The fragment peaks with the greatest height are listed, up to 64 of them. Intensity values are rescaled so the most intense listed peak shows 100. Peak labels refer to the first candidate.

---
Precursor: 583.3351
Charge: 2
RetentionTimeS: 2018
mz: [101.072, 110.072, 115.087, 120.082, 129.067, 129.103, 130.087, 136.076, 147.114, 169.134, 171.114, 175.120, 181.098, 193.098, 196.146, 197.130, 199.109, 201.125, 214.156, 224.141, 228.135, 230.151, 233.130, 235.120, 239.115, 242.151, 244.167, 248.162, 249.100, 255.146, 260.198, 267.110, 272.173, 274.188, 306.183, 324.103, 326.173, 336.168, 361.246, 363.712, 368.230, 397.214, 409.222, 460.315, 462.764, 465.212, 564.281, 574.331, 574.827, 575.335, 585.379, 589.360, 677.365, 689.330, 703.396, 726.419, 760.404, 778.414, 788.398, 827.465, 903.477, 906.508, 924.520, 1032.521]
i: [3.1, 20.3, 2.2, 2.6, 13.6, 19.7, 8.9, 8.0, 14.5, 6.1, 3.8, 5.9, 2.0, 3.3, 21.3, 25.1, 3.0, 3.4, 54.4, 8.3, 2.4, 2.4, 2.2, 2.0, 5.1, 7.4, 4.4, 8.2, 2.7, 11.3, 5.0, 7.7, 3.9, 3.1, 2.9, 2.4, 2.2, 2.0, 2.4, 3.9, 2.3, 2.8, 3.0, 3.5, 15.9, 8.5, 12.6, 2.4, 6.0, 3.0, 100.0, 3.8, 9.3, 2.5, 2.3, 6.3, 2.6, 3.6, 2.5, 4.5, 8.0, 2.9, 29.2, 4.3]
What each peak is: 101.072 a_1, 110.072 H immonium, 129.103 y_1-H2O, 130.087 y_1-NH3, 147.114 y_1, 214.156 a_2, 224.141 b_2-H2O, 230.151 y_2-H2O, 242.151 b_2, 248.162 y_2, 336.168 internal PTH, 361.246 y_3, 363.712 y_6^2, 460.315 y_4, 462.764 y_8^2, 465.212 internal PTHE, 564.281 internal PTHEV, 574.331 p-H2O^2, 574.827 p-NH3^2, 589.360 y_5, 677.365 internal PTHEVL, 689.330 b_6-NH3, 726.419 y_6, 788.398 b_7-NH3, 827.465 y_7, 906.508 y_8-H2O, 924.520 y_8
Putative peptide: QIPTHEVLTK (99%)
Modifications: none
Chemical formula: C52H88N14O16
Calculated mass: 1164.6503 Da
Error: +4.6 ppm
Share of listed intensity explained: 48%
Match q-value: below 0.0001

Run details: This one is from Candida albicans. The protease used was trypsin. MS/MS on LTQ Orbitrap Elite, fragmentation by HCD.